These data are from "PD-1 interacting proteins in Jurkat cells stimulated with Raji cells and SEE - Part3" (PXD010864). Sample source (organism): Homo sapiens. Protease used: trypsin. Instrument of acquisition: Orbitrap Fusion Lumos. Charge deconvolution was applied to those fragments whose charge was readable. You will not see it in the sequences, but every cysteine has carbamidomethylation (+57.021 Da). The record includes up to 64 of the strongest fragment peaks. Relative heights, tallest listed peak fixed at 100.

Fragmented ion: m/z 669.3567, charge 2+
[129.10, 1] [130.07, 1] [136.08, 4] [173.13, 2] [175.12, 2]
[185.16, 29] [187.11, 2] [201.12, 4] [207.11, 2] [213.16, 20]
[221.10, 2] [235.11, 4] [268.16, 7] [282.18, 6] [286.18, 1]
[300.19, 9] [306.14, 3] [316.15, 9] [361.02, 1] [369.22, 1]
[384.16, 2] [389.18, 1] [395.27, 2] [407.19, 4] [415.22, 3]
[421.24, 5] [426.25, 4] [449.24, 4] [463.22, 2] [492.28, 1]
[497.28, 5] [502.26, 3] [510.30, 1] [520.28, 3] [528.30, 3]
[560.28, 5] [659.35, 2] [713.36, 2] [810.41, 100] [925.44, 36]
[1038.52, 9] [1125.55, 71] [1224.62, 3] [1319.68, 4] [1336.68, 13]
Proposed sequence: IVSLDPSEAGPPR, 0.99
PTMs: none | Calculated mass: 1336.6987 Da | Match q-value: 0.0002 | Protein: Signaling lymphocytic activation molecule (SLAMF1, Q13291) | Residues: 78-90 | Protein's organism: Homo sapiens | Order taken from the database: S7-E8
Ions assigned:
175.12 y1
369.22 y3
426.25 y4
497.28 y5
713.36 y7
810.41 y8
925.44 y9
463.22 y9^2
1038.52 y10
1125.55 y11
1224.62 y12
213.16 b2
300.19 b3
528.30 b5
282.18 b3-18
395.27 b4-18
510.30 b5-18
185.16 a2
173.13 SL-28 internal
187.11 VS internal
201.12 SL internal
316.15 SLD internal
415.22 VSLD internal